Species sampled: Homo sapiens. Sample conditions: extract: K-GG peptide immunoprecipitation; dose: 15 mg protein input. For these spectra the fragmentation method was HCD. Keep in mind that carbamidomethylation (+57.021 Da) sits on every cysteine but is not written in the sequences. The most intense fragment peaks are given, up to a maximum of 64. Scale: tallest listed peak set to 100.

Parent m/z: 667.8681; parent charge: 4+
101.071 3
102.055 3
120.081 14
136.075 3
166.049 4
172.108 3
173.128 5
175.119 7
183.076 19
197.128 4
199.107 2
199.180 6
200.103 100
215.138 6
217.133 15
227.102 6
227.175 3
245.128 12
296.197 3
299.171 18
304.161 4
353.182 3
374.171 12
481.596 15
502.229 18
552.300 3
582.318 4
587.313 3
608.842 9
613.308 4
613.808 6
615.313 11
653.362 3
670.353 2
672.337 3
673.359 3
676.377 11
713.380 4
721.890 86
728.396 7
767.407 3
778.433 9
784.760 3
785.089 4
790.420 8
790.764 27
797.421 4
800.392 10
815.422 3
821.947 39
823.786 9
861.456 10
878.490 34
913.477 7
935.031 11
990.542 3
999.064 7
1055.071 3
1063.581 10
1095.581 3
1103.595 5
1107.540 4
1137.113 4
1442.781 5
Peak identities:
  1103.595 y9
  552.300 y9++
  608.842 y10++
  673.359 y11++
  1442.781 y12
  721.890 y12++
  481.596 y12+++
  778.433 y13++
  821.947 y14++
  878.490 y15++
  935.031 y16++
  999.064 y17++
  1063.581 y18++
  1137.113 y19++
  790.764 y20+++
  823.786 y21+++
  200.103 b2
  299.171 b3
  672.337 b6
  800.392 b7
  913.477 b8
  713.380 y12-NH3++
  990.542 y17-NH3++
  1055.071 y18-NH3++
  183.076 b2-NH3
  1095.581 b10-H2O
  172.108 a2
  197.128 VP internal
  101.071 imm(Q)
  102.055 imm(E)
  120.081 imm(F)
Leading candidate: AQVPFEQILSLPELKAN(+0.98)PFKERI
Chance of being right: 0.90
Not ruled out: none in contention
PTMs: deamidation on N17; Elemental formula: C124H198N30O35; Calculated mass: 2667.4636 Da; Mass error: -7.6 ppm; Explained intensity: 71%; Organism: Homo sapiens; Order taken from the database: A1-Q2, K15-I23